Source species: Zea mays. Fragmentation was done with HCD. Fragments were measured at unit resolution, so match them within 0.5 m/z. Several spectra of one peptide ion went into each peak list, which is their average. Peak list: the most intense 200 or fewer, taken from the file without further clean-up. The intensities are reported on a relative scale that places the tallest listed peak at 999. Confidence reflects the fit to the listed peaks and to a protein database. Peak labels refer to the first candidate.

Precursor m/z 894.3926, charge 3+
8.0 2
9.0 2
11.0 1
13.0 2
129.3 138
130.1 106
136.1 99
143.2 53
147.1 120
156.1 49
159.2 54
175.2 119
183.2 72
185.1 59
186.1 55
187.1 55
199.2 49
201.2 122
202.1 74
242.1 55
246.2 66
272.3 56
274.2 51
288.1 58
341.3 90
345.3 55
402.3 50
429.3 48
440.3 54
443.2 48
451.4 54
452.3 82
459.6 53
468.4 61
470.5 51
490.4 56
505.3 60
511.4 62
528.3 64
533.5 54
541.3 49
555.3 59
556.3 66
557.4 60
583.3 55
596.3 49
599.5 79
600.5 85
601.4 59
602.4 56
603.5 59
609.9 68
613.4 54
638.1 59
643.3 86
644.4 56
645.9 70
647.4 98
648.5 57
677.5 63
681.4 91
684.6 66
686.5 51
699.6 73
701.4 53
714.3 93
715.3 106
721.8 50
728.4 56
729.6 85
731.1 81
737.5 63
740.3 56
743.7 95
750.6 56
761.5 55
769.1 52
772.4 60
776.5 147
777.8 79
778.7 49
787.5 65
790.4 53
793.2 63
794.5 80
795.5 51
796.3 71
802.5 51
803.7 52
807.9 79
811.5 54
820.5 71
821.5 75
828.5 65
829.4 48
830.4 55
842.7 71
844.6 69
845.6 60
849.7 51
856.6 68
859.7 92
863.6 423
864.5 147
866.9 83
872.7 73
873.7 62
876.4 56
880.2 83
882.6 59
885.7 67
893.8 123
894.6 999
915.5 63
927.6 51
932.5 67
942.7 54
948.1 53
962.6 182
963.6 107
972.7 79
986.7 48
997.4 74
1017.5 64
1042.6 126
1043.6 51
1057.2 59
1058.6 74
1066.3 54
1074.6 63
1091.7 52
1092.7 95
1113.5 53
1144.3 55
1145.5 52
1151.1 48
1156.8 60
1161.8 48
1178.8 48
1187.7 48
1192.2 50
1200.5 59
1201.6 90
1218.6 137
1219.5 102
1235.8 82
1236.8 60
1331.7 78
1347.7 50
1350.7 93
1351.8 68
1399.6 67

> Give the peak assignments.
y8 = 863.6 | y9 = 962.6 | y8+i = 864.5 | y7 = 776.5 | y1-H2O = 129.3 | b11 or b23(2+) = 1218.6 | y1 = 147.1 | y9+i = 963.6 | y6 = 647.4 | y13 = 1350.7 | y3-H2O = 341.3 | y13+i = 1351.8 | y2 = 246.2 | b7 = 828.5 | b8 = 915.5 | y10-NH3 = 1074.6 | b5 = 505.3 | b2-NH3 = 185.1 | imm W = 159.2 | y10 = 1091.7 | y18(2+) = 927.6

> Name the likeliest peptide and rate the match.
SNTSDWHSGMDIDGSEVSENSSLVK
Estimated probability: 99%

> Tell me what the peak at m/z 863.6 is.
m/z: 863.6 | Ion: y8 | Description: the last 8 residues (SENSSLVK), charge 1+

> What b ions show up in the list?
b5, b7 and b8.

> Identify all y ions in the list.
y1, y2, y6, y7, y8, y9, y10, y13 and y18.